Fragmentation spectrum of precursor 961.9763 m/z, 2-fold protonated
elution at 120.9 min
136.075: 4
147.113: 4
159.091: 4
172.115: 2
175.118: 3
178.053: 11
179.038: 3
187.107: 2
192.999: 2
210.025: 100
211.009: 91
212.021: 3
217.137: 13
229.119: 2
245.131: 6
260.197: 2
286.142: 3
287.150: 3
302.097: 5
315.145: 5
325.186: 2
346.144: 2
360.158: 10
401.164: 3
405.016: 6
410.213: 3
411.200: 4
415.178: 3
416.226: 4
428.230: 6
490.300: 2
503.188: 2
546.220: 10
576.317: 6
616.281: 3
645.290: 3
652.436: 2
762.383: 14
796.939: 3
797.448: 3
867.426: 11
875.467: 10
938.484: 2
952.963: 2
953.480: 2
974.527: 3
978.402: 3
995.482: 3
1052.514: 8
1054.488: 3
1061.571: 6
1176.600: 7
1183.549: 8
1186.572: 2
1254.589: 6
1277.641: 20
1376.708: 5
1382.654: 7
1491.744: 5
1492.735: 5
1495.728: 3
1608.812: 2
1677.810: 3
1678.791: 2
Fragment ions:
175.118  y1
867.426  y9
995.482  y11
1052.514  y12
1183.549  y13
1254.589  y14
1382.654  y15
1495.728  y16
1608.812  y17
315.145  b2
428.230  b3
410.213  b3-H2O
411.200  b3-NH3
287.150  a2
952.963  prec-H2O(2+)
159.091  Imm-W
Leading candidate: QWLIQAMGGAPSGPEAGPR
ID confidence: highly likely
Calculated mass: 1921.9469 Da
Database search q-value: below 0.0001
Neutral mass: 1921.938 Da
Probable co-eluting peptide: MLDADVTDSVIGEGC[+57.0215]VIK (2+), giving y1 147.113, b2 245.131, y2 260.197, b3 360.158, b5 546.220, y5 576.317, b6 645.290, y7 762.383, y8 875.467, y9 974.527, y10 1061.571, y12 1277.641, y13 1376.708

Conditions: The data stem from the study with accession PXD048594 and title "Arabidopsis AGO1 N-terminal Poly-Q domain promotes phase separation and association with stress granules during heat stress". The sample under study is from Arabidopsis thaliana. GFP-trap magnetic IP from ground seedlings, on-bead trypsin digestion, nanoLC-MS/MS on Q Exactive Plus with EASY-nanoLC 1000; Mascot and Proline spectral counts. The sample: material: seedlings, GFP immunoprecipitate. The proteins had been digested by trypsin. Instrument = Q Exactive Plus.